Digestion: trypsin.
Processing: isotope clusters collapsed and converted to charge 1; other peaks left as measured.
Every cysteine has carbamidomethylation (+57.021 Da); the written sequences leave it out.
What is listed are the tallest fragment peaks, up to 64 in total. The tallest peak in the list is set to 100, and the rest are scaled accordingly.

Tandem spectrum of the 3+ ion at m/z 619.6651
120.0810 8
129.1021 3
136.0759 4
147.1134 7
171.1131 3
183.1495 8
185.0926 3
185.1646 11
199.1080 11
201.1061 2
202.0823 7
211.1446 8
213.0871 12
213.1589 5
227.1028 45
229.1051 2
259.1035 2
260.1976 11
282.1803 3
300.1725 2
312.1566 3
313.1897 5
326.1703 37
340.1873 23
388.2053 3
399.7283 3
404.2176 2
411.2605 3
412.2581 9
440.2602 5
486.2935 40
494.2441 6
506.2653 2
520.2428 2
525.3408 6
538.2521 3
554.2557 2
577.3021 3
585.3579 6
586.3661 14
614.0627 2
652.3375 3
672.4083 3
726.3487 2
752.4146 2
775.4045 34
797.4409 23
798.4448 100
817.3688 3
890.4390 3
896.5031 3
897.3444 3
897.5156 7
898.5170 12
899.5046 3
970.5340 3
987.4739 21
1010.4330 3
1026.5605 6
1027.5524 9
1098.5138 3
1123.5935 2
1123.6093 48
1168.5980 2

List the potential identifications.
LVQAIFPTPDPTAMLDK (0.98)

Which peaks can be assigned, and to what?
147.1134	y1
506.2653	y4
577.3021	y5
775.4045	y7
388.2053	y7(2+)
890.4390	y8
987.4739	y9
494.2441	y9(2+)
213.1589	b2
412.2581	b4
525.3408	b5
672.4083	b6
129.1021	y1-H2O
185.1646	a2
120.0810	imm(F)